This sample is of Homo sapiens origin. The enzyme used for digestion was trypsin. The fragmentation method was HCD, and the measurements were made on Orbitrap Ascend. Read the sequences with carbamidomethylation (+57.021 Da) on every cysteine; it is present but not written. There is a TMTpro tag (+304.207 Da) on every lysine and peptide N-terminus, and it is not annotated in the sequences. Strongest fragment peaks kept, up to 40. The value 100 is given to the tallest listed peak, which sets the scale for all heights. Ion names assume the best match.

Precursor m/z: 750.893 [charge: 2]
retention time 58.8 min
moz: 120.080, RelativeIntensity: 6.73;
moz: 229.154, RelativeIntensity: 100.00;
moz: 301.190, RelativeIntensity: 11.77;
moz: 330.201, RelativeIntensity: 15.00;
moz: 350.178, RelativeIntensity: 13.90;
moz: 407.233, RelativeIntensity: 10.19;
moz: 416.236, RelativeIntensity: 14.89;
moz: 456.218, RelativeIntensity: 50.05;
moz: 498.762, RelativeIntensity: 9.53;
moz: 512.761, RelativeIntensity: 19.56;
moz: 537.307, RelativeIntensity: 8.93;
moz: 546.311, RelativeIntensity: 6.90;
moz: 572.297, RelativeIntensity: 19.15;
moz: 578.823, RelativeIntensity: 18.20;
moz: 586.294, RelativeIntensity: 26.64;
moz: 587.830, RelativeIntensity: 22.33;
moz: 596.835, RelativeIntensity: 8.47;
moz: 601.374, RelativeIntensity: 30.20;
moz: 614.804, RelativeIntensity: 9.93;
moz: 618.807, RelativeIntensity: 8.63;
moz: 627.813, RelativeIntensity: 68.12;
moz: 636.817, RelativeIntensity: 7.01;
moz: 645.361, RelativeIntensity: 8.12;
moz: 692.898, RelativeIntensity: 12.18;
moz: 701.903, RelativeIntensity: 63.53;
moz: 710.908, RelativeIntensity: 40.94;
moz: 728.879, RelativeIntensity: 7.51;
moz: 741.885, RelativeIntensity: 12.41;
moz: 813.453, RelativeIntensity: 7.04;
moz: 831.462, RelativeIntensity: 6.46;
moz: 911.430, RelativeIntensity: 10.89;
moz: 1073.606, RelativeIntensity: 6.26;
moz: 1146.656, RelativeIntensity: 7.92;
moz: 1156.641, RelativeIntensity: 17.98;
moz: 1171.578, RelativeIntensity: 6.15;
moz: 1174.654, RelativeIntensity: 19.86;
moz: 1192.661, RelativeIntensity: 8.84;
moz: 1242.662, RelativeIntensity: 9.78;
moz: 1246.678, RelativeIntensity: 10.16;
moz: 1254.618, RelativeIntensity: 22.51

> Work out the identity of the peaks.
mz,ion
229.154,y2 +PL
330.201,y3 +T
911.430,b5
456.218,b5^2
512.761,b6^2 +L
1171.578,b7 +F
586.294,b7^2
636.817,b8^2 +T
601.374,b3-H3PO4
813.453,b5-H3PO4
407.233,b5-H3PO4^2
1073.606,b7-H3PO4
537.307,b7-H3PO4^2
1174.654,b8-H3PO4
1254.618,b8-H2O
587.830,b8-H3PO4^2
627.813,b8-H2O^2
701.903,prec-H3PO4^2
741.885,prec-H2O^2
120.080,Imm-F

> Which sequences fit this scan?
* ARS[Phospho]PDLFTPL (prob. 0.99)

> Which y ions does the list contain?
y2 and y3.

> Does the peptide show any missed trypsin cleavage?
Total missed: 1 (after R2).